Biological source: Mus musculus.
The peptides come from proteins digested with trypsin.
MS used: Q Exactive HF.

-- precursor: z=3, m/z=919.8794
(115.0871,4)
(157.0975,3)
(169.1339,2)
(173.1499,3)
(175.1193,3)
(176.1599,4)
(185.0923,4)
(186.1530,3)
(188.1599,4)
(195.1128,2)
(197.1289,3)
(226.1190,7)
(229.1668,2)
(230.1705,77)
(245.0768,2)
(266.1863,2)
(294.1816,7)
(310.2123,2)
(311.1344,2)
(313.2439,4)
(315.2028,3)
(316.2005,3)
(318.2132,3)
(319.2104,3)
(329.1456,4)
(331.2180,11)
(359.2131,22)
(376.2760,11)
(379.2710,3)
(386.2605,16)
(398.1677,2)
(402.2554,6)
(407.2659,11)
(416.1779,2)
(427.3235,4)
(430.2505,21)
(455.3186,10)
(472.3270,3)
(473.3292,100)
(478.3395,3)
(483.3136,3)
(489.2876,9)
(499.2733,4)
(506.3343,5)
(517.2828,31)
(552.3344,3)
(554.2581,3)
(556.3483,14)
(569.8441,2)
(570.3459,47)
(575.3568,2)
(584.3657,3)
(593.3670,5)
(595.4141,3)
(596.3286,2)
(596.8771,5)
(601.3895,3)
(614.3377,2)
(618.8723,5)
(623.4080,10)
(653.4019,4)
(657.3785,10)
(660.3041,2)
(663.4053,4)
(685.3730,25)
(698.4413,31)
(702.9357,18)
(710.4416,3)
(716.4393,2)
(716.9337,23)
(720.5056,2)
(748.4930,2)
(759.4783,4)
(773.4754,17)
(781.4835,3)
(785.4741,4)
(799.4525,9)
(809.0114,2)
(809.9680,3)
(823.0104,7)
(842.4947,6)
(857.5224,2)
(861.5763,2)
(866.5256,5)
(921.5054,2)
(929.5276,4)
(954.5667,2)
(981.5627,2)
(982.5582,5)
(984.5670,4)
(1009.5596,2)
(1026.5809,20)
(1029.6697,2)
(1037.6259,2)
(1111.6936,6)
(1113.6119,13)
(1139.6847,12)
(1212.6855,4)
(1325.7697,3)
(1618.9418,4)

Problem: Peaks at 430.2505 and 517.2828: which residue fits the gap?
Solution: The gap comes to 87.0323. The residue that fits is serine (S), residue mass 87.0320.

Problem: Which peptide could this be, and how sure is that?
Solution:
1. [TMT6plex]-EASPAPK[TMT6plex]PPVLVSPSGSPQPK[TMT6plex], probability 99%

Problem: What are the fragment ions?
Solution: y1 (376.2760), y2 (473.3292), y3 (601.3895), y4 (698.4413), y5 (785.4741), y6 (842.4947), y7 (929.5276), y8 (1026.5809), y9 (1113.6119), y10 (1212.6855), y11 (1325.7697), y14 (1618.9418), y14++ (809.9680), b1 (359.2131), b2 (430.2505), b3 (517.2828), b4 (614.3377), b5 (685.3730), b7 (1139.6847), b7++ (570.3459), b8++ (618.8723), b10++ (716.9337), b11++ (773.4754), b12++ (823.0104), b13++ (866.5256), y2-H2O (455.3186), y3-NH3 (584.3657), y8-NH3 (1009.5596), b3-H2O (499.2733), b4-H2O (596.3286), b13-H2O++ (857.5224), a1 (331.2180), a2 (402.2554), a3 (489.2876), a5 (657.3785), a7 (1111.6936), internal SP-CO (157.0975), internal PV-CO (169.1339), internal SP (185.0923), internal PP (195.1128), internal PV (197.1289), internal PQ (226.1190), internal PPV (294.1816), internal PVL (310.2123), internal SPSG (329.1456), internal PPVL (407.2659), internal PPVLV (506.3343), internal PSGSPQ (554.2581), internal PPVLVS (593.3670), internal PAPK[TMT6plex] (623.4080), internal PK[TMT6plex]PPV (748.4930), internal PK[TMT6plex]PPVL (861.5763), cleaved tag (230.1705)